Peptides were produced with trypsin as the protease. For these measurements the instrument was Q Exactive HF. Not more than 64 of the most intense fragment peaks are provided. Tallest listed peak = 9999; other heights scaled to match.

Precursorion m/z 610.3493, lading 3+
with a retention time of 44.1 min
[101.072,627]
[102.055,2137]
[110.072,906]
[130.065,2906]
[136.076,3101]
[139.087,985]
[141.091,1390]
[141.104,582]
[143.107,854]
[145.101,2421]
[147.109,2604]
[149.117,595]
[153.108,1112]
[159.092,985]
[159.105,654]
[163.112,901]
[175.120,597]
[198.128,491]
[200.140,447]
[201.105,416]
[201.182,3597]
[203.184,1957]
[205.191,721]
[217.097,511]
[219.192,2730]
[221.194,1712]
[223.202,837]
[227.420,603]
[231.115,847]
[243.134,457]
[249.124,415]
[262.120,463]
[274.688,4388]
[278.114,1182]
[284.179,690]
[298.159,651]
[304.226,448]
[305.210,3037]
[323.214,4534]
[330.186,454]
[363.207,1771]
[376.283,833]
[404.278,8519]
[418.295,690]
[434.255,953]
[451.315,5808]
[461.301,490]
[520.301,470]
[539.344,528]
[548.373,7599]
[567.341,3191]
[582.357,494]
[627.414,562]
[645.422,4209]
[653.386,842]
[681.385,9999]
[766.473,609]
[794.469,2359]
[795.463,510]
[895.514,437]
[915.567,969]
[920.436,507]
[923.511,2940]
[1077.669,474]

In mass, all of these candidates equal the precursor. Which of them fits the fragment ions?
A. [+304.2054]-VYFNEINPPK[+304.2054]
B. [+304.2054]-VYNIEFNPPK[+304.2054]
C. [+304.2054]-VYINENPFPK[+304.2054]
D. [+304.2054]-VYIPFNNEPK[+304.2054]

(B)
Looking at matched b and y ions, we get 7 for A, 10 for B, 7 for C and 5 for D.

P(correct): 0.99
Identified fragments: 451.32 (y1 +K[+304.2054]) | 548.37 (y2 +P) | 274.69 (y2²⁺) | 645.42 (y3 +P) | 323.21 (y3²⁺) | 404.28 (b1 +[+304.2054]-V) | 567.34 (b2 +Y) | 681.39 (b3 +N) | 794.47 (b4 +I) | 923.51 (b5 +E) | 627.41 (y3-H2O) | 376.28 (a1) | 539.34 (a2) | 653.39 (a3) | 766.47 (a4) | 895.51 (a5) | 243.13 (IE internal) | 278.11 (YN internal) | 102.06 (immonium E) | 136.08 (immonium Y) | 305.21 (whole tag)